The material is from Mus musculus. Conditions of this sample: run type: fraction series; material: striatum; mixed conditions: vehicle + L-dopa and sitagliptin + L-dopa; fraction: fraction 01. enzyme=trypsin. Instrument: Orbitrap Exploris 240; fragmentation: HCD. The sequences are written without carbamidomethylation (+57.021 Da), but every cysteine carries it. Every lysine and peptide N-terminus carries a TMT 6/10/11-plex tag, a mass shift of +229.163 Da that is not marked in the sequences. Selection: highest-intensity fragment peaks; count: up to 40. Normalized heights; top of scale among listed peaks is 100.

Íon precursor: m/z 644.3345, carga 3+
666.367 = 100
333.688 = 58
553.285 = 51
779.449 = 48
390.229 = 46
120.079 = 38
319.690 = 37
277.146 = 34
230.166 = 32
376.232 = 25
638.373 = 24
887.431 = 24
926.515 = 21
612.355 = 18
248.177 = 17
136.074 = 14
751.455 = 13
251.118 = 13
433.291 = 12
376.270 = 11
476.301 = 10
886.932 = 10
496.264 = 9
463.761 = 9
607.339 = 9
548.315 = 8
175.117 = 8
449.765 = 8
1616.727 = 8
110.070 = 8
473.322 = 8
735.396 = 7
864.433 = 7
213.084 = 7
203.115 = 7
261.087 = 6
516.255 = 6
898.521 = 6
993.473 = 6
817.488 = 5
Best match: FVMQEEFSRDGK (confidence 0.90)
Modifications: only the fixed ones
Elemental formula: C80[13C]8H137N19[15N]2O25S
Precursor mass error: -10.7 ppm
Explained intensity: 18%
Source protein: Protein disulfide-isomerase A3 (Pdia3, P27773)
Organism: Mus musculus
Residues the ladder does not order: F1-V2, F7-R9
Assignments: 120.079 immonium F, 230.166 whole tag, 376.270 y1+, 433.291 y2+, 476.301 b2+, 548.315 y3+, 607.339 b3+, 735.396 b4+, 864.433 b5+, 993.473 b6+